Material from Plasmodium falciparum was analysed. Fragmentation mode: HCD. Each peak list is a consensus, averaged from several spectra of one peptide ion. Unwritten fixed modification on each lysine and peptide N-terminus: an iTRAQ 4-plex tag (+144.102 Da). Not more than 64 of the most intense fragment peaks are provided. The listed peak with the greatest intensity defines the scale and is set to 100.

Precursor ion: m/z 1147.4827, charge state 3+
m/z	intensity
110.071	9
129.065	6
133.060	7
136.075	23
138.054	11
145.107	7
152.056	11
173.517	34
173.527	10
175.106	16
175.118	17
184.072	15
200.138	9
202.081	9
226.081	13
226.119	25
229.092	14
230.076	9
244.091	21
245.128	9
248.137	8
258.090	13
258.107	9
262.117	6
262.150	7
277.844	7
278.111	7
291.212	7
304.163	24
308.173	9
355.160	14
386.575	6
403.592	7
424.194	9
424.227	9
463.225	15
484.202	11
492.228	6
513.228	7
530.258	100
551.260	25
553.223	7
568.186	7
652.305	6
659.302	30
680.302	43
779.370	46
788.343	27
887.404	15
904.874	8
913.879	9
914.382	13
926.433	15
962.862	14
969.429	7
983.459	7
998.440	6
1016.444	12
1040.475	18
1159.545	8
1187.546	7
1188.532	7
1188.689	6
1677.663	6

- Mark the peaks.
  175.118 is y1 +R, 304.163 is y2 +E, 530.258 is y4 +PE, 659.302 is y5 +E, 788.343 is y6 +E, 887.404 is y7 +V, 1016.444 is y8 +E, 962.862 is y15 2+, 308.173 is b1 +Y, 551.260 is b3 +QD, 680.302 is b4 +E, 779.370 is b5 +V, 926.433 is b6 +F, 983.459 is b7 +G, 1040.475 is b8 +G, 1187.546 is b9 +F, 513.228 is y4-NH3, 998.440 is y8-H2O, 913.879 is y15-H3PO4 2+, 652.305 is a4, 1159.545 is a9, 226.119 is PQ internal, 244.091 is QD internal, 258.107 is QE internal, 262.117 is FGG internal, 355.160 is EPQ internal, 484.202 is EPQE internal, 136.075 is immonium Y, 145.107 is intact tag, 914.382 is y15-H3PO4 2+ M+1, 1188.532 is b9 M+1

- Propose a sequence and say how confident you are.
  YQDEVFGGFVTEPQEES(ph)EEEVEEPEER (near certain)

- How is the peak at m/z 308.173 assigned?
  m/z 308.173 represents b1, namely the first residue (Y), charge 1+.